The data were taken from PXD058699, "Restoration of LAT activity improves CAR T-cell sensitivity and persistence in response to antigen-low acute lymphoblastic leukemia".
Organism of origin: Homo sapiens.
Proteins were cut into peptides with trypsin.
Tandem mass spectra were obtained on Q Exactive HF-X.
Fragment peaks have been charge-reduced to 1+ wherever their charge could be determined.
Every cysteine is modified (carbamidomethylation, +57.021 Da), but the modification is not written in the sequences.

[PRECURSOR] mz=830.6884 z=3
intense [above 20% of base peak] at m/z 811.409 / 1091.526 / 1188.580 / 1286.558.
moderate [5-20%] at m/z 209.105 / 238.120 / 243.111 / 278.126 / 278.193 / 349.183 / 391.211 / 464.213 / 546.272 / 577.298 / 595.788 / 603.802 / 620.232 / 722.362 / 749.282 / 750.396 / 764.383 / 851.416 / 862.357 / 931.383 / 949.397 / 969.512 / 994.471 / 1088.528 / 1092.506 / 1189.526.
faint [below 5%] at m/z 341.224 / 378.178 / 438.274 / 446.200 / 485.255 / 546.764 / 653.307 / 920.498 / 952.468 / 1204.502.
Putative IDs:
1. AHS[+79.9663]LMELSPSAPPGGS[+79.9663]PHLDSSR - secure
PTMs: phosphorylation on S3 and phosphorylation on S16; Formula: C98H158N30O40P2S; Error: -0.6 ppm; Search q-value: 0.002; Residues whose order the peaks leave open: A1-H2, S3-M5, P9-A11, P12-S16, P17-H18, S21-R23
Assigned peaks: 1188.580 (y12-H3PO4), 1286.558 (y12), 1091.526 (y11-H3PO4), 811.409 (y7), 931.383 (b8-H2O), 546.272 (y11-H3PO4(2+)), 1092.506 (y21-H3PO4(2+)), 862.357 (b7), 209.105 (b2), 764.383 (b7-H3PO4), 391.211 (b4-H3PO4), 749.282 (b6), 851.416 (b8-H3PO4), 949.397 (b8), 994.471 (y10-H3PO4), 722.362 (y15-H3PO4(2+)), 577.298 (y5), 464.213 (y4), 349.183 (y3), 620.232 (b5), 278.126 (b3-H3PO4), 952.468 (y19-H3PO4(2+)), 1204.502 (b11), 446.200 (y4-H2O)